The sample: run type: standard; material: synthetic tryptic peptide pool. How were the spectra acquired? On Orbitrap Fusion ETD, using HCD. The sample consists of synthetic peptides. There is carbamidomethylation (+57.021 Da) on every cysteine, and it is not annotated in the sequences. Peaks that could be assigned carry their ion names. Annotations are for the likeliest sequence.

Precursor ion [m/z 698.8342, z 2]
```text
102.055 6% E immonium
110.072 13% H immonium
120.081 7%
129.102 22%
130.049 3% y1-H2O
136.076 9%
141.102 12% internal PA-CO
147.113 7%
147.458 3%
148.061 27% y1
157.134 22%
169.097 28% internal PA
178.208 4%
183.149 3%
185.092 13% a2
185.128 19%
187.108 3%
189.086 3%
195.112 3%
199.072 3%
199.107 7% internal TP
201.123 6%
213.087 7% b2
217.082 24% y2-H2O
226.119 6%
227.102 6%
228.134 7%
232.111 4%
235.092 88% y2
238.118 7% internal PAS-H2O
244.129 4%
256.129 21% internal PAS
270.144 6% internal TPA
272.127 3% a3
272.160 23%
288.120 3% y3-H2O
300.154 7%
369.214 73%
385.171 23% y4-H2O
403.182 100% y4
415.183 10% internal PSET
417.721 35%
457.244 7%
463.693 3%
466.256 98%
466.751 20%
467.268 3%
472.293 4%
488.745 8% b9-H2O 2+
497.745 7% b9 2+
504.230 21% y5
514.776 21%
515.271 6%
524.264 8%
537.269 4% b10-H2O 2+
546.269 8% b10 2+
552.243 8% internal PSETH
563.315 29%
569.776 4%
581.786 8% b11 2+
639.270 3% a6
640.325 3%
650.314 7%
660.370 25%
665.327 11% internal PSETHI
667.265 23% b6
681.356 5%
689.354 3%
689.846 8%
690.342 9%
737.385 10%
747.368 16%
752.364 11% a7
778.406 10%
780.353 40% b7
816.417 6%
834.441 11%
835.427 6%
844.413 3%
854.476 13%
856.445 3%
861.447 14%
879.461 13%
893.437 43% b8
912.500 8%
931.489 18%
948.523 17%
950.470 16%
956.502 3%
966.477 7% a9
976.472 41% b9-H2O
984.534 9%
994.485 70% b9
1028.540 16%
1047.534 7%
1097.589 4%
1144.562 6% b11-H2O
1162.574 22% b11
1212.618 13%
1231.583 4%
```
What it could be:
1) DPSETHILTPASE | 99%
Calculated mass: 1395.6518 Da
Explained intensity: 49%
Cleavages seen: 8 of 12
Neutral mass: 1395.654 Da